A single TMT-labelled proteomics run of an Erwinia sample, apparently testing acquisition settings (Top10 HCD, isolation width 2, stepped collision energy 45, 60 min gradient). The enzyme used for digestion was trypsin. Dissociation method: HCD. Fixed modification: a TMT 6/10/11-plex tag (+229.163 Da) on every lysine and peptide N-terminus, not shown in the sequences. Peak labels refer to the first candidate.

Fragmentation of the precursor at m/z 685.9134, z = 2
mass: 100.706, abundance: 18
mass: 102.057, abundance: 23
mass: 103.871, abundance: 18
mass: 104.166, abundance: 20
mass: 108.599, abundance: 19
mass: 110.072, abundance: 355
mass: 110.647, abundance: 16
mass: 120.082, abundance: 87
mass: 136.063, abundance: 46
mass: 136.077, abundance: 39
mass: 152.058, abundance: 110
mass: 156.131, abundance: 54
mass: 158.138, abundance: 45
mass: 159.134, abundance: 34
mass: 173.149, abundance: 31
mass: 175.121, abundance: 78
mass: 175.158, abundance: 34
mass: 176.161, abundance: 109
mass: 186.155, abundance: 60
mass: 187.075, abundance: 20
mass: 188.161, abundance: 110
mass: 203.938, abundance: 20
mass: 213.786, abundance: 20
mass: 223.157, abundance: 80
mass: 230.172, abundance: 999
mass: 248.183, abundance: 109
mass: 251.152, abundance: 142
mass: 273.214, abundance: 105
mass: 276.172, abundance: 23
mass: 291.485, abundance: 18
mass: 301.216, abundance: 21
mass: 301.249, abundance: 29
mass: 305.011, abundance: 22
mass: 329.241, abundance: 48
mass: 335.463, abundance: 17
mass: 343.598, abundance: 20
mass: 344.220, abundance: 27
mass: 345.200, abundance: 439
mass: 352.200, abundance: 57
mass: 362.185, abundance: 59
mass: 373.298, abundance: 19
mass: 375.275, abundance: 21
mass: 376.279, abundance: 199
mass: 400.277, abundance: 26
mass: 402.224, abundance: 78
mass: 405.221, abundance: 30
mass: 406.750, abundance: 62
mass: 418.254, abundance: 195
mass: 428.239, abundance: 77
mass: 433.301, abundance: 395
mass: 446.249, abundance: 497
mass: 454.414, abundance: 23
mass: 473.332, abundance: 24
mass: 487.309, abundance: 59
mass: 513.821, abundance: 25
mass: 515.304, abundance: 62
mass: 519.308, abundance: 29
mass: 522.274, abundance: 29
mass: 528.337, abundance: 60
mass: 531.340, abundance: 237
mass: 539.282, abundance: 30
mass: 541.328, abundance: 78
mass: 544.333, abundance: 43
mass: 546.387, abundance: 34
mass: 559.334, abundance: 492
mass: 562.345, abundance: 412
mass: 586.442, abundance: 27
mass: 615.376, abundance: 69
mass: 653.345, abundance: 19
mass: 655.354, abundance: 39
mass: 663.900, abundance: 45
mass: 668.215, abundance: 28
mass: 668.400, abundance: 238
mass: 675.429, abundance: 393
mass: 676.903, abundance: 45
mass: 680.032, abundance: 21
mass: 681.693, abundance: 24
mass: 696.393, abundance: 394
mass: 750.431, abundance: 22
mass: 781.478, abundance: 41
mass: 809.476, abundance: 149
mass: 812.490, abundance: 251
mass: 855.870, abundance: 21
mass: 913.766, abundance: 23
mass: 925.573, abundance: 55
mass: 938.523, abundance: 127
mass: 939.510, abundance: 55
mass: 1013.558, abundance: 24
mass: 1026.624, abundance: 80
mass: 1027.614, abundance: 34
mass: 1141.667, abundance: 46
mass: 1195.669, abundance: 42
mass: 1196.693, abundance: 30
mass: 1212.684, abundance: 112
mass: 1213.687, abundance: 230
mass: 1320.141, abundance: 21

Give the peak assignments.
| m/z | ion |
|---|---|
| 102.06 | immonium E |
| 110.07 | immonium H |
| 187.08 | EG internal |
| 223.16 | LH-CO internal |
| 230.17 | cleaved tag |
| 251.15 | LH internal |
| 345.20 | b1 |
| 352.20 | TLH internal |
| 376.28 | y1 |
| 406.75 | y5^2 |
| 418.25 | a2 |
| 428.24 | b2-H2O |
| 433.30 | y2 |
| 446.25 | b2 |
| 531.34 | a3 |
| 541.33 | b3-H2O |
| 544.33 | y3-H2O |
| 559.33 | b3 |
| 562.35 | y3 |
| 668.40 | a4 |
| 675.43 | y4 |
| 676.90 | prec-H2O^2 |
| 696.39 | b4 |
| 809.48 | b5 |
| 812.49 | y5 |
| 925.57 | y6 |
| 938.52 | b6 |
| 1026.62 | y7 |

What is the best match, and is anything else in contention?
DTLHLEGK
Est. probability: 99%

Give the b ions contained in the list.
b1, b2, b3, b4, b5 and b6.

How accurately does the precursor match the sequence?
The theoretical value, m/z 685.9058, yields a relative error of +11.0 ppm.

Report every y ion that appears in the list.
y1, y2, y3, y4, y5, y6 and y7.

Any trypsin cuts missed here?
No site was missed.